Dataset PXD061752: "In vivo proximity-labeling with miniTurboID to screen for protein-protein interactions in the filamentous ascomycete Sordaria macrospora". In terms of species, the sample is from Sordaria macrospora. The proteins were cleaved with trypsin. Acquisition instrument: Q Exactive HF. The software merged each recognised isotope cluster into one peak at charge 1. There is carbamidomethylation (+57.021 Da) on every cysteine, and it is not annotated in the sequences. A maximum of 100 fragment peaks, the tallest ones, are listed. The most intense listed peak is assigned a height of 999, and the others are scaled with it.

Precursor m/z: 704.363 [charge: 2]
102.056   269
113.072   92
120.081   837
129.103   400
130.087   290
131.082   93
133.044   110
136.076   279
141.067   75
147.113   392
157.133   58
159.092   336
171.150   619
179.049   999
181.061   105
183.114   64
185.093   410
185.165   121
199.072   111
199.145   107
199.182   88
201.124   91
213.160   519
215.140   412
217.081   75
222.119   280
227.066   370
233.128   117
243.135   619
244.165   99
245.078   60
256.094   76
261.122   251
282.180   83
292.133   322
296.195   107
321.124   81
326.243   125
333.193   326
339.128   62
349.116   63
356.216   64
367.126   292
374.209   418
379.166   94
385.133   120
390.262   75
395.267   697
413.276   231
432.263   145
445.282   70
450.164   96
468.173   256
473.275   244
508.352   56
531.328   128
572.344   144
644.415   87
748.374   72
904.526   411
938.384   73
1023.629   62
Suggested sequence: EDGTTPYIVVWK 0.99
PTMs: none | Chemical formula: C66H98N14O20 | Calculated monoisotopic mass: 1406.7082 Da | Explained intensity: 33% | Bond coverage: 7 of 11 | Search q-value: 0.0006 | From protein: Translationally-controlled tumor protein homolog (SMACR_08885, A0A8S9A393) | Precursor neutral mass: 1406.711 Da
Peaks accounted for: 102.06 a1, 129.10 y1-H2O, 130.09 y1-NH3, 136.08 imm(Y), 147.11 y1, 159.09 imm(W), 217.08 a2, 227.07 b2-H2O, 245.08 b2, 333.19 y2, 374.21 int(PYI), 385.13 b4-H2O, 432.26 y3, 473.28 int(PYIV), 531.33 y4, 572.34 int(PYIVV), 644.42 y5, 904.53 y7